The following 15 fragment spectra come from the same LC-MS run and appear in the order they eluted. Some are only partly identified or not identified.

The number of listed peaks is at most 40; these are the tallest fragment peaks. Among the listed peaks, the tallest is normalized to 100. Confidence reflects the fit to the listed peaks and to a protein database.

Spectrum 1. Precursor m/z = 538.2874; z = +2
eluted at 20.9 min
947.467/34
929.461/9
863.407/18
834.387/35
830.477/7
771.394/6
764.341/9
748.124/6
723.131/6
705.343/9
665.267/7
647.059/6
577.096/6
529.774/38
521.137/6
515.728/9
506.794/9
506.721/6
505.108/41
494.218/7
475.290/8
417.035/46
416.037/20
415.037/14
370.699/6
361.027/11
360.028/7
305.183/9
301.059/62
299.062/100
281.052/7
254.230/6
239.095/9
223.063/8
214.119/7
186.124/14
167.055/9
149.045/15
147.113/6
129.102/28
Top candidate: KLEDDAVSAK (probable)
Mods: none
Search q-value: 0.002
Species: Dehalococcoides mccartyi
Peak annotations:
mz,ion
129.102,y1-H2O
147.113,y1
305.183,y3
475.290,y5
529.774,prec-NH3^2
705.343,y7
771.394,b7
834.387,y8
929.461,b9
947.467,y9

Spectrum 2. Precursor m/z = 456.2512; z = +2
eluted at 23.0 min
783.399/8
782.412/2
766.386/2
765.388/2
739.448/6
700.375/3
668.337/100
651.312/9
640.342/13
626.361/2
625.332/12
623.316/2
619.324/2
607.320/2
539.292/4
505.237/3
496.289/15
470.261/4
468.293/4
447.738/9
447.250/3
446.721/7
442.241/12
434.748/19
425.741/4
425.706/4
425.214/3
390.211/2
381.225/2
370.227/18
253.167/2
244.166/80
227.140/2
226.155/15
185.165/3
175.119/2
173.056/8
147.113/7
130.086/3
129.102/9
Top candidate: KGELPPDR (unlikely)
Peak annotations:
mz,ion
175.119,y1
447.250,prec-H2O^2
447.738,prec-NH3^2
765.388,y7-H2O
766.386,y7-NH3
783.399,y7

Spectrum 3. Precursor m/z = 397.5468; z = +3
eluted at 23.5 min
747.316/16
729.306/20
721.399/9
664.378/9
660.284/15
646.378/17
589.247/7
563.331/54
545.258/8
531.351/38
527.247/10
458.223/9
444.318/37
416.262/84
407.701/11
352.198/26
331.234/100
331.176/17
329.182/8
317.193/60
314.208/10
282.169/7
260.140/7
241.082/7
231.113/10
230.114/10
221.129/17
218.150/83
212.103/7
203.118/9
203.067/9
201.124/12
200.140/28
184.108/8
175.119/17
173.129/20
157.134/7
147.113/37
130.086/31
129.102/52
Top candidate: AKEESDSLLAK (confident)
Mods: none
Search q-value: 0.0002
Species: Dehalococcoides mccartyi
Peak annotations:
mz,ion
129.102,y1-H2O
130.086,y1-NH3
147.113,y1
200.140,b2
201.124,y2-NH3
203.067,internal SD
218.150,y2
314.208,y3-NH3
329.182,b3
331.234,y3
444.318,y4
458.223,b4
527.247,b5-H2O
531.351,y5
545.258,b5
646.378,y6
660.284,b6
729.306,b7-H2O
747.316,b7
Further peaks fit a co-eluting peptide: AGTFVAAR/2 at m/z 396.72, with y1 175.119, b3 230.114, y3 317.193, y4 416.262, y5 563.331, y6 664.378, y7 721.399

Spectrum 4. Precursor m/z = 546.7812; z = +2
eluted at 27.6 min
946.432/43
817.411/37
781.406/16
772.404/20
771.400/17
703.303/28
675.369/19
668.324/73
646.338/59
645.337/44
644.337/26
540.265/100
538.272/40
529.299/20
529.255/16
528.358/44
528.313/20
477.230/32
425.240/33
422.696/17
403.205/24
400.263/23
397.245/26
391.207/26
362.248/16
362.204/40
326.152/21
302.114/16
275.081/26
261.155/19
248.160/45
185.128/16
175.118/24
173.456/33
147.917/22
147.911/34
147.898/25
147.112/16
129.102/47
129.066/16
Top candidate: (-17.03)-QSLIQHNNR (likely)
Peak annotations:
mz,ion
175.118,y1
326.152,y5-NH3^2
391.207,y6^2
397.245,a4
403.205,y3
425.240,b4
538.272,prec-NH3^2
540.265,y4
668.324,y5
781.406,y6

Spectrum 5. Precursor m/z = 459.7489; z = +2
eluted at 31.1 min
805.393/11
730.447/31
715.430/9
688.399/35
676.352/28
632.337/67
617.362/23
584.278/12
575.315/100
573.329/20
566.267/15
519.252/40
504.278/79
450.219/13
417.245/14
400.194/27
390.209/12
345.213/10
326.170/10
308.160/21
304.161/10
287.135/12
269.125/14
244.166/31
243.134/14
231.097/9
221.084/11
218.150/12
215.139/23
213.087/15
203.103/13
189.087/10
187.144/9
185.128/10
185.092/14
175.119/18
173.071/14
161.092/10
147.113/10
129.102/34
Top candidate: ETIASIER (confident)
Mods: none
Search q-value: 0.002
Species: Dehalococcoides mccartyi
Peak annotations:
mz,ion
175.119,y1
203.103,a2
213.087,b2-H2O
231.097,b2
287.135,y2-NH3
304.161,y2
326.170,b3-H2O
417.245,y3
504.278,y4
575.315,y5
688.399,y6

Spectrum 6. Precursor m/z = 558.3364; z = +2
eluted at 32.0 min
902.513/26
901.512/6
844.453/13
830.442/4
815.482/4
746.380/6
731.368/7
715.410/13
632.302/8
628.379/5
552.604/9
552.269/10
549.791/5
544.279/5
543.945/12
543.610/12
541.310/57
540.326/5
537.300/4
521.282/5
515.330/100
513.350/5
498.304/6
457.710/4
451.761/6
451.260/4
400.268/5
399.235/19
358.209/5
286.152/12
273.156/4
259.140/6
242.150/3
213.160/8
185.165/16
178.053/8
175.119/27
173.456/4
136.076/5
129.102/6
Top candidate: no peptide assigned

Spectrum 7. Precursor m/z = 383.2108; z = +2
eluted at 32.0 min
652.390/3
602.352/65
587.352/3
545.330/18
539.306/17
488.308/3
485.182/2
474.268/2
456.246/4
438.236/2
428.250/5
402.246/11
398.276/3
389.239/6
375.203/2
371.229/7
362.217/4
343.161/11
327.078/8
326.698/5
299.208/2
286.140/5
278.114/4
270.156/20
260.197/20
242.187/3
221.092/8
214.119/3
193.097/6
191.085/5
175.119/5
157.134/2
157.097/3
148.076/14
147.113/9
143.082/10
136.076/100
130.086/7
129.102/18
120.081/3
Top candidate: unknown

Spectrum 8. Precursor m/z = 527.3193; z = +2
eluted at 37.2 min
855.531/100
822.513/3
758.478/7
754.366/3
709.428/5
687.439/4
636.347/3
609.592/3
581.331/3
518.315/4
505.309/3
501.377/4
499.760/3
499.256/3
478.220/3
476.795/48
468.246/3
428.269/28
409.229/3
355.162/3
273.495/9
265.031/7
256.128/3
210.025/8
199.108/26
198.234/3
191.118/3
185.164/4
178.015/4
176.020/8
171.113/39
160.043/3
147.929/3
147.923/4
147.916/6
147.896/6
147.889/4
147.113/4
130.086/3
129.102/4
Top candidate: TPPAADLLKK (probable)
Mods: none
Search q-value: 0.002
Species: Dehalococcoides mccartyi
Peak annotations:
mz,ion
129.102,y1-H2O
130.086,y1-NH3
147.113,y1
171.113,a2
199.108,b2
355.162,internal PAAD
428.269,y8^2
468.246,internal PAADL
476.795,y9^2
501.377,y4
518.315,prec-H2O^2
581.331,internal PAADLL
687.439,y6
758.478,y7
855.531,y8

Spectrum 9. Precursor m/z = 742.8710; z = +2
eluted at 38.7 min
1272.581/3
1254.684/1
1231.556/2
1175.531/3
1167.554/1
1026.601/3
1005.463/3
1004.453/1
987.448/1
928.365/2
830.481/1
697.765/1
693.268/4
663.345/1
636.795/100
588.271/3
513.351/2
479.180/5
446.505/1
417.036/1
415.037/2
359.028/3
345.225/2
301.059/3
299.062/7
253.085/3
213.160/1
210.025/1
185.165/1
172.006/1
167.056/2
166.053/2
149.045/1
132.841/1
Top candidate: LVPPSGADNSSDLGR (possible)
Peak annotations:
mz,ion
185.165,a2
213.160,b2
345.225,y3
588.271,y12^2
636.795,y13^2
1175.531,y12
1272.581,y13

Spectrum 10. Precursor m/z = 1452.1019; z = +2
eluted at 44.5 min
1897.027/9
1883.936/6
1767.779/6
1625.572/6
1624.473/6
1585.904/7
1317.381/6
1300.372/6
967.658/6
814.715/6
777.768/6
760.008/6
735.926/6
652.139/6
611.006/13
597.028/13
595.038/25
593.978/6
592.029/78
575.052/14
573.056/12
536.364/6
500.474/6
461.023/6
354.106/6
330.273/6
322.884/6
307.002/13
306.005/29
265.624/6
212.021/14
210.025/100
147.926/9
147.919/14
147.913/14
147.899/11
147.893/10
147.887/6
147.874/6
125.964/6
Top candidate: no confident match

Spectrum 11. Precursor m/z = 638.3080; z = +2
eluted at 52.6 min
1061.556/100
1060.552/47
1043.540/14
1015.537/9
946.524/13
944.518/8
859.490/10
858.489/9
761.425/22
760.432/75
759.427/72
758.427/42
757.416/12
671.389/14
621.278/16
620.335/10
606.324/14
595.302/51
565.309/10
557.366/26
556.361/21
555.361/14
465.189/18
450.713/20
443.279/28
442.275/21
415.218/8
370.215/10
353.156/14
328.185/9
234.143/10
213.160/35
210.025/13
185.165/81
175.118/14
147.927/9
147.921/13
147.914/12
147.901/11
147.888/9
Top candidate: unassigned

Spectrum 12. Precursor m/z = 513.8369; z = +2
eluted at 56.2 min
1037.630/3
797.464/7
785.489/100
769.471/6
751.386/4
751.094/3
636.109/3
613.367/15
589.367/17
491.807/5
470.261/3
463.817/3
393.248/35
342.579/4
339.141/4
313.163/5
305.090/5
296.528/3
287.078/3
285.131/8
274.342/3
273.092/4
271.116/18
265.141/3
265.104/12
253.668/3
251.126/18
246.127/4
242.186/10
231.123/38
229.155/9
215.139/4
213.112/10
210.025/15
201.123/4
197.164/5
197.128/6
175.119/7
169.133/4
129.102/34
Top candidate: KIPVSTLLR (unlikely)
Peak annotations:
mz,ion
175.119,y1
242.186,b2
393.248,y7^2
589.367,y5
785.489,y7

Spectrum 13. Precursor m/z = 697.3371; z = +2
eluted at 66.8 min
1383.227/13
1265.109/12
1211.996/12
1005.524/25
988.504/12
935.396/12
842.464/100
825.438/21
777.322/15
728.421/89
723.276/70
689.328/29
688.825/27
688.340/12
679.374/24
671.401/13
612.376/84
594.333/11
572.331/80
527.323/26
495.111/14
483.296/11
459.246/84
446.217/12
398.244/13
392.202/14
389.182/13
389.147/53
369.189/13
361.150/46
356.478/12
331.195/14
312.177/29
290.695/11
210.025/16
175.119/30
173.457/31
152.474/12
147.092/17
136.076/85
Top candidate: (-17.03)-QNYYNGVIFHR (confident)
Mods: cyclisation to pyroglutamate on the N-terminus
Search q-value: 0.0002
Species: Dehalococcoides mccartyi
Peak annotations:
mz,ion
136.076,imm(Y)
175.119,y1
312.177,y2
361.150,a3
389.147,b3
459.246,y3
572.331,y4
671.401,y5
688.825,prec-NH3^2
689.328,prec-NH3^2 13C
723.276,b6
728.421,y6
825.438,y7-NH3
842.464,y7
988.504,y8-NH3
1005.524,y8

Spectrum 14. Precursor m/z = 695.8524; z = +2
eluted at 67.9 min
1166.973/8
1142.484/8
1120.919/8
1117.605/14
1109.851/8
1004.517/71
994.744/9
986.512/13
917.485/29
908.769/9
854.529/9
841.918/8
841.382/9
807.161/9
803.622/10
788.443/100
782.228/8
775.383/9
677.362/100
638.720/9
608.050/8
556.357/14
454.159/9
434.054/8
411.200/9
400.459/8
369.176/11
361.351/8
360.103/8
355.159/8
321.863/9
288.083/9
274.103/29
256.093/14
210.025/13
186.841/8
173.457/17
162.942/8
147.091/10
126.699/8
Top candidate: DGTLSEPNFAAIR (probable)
Mods: none
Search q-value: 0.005
Species: Dehalococcoides mccartyi
Peak annotations:
mz,ion
256.093,b3-H2O
274.103,b3
369.176,b4-H2O
788.443,y7
917.485,y8
986.512,y9-H2O
1004.517,y9
1117.605,y10

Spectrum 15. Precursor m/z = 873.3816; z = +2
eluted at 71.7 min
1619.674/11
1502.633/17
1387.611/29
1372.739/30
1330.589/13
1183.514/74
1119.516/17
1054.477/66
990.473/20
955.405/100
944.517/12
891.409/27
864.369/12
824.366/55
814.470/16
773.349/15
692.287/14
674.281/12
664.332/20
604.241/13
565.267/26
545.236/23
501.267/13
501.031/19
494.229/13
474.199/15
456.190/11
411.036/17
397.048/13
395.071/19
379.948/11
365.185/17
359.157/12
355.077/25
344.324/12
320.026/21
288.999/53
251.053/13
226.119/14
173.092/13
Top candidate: ATADGFEVMC(+57.02)VAEM(+15.99)AK (confident)
Mods: carbamidomethylation on C10 and oxidation on M14
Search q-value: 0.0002
Species: Dehalococcoides mccartyi
Peak annotations:
mz,ion
173.092,b2
226.119,b3-H2O
359.157,b4
365.185,y3
494.229,y4
501.267,y5-CH4SO
545.236,b6-H2O
565.267,y5
664.332,y6
674.281,b7-H2O
692.287,b7
773.349,b8-H2O
824.366,y7
864.369,prec-H2O^2
891.409,y8-CH4SO
955.405,y8
990.473,y9-CH4SO
1054.477,y9
1119.516,y10-CH4SO
1183.514,y10
1330.589,y11
1387.611,y12
1502.633,y13

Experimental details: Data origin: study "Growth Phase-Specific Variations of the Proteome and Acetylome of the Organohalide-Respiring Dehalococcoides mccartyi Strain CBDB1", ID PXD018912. The sample is from Dehalococcoides mccartyi CBDB1. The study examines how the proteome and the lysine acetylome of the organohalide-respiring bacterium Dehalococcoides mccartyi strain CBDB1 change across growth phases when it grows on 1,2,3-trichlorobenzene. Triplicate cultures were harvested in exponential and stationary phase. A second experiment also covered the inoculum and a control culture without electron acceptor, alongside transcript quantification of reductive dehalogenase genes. Urea lysis with freeze/thaw and sonication, DTT/IAA, trypsin digestion, C18 desalting; acetyl-lysine peptides enriched with PTMScan antibody beads; nanoLC C18 100 min gradient, Orbitrap Fusion or Q Exactive HF, HCD data-dependent acquisition. Experimental condition: strain: CBDB1; material: cells; medium: carbonate-buffered synthetic medium with acetate, hydrogen and 1,2,3-trichlorobenzene. Protein digestion was performed with trypsin.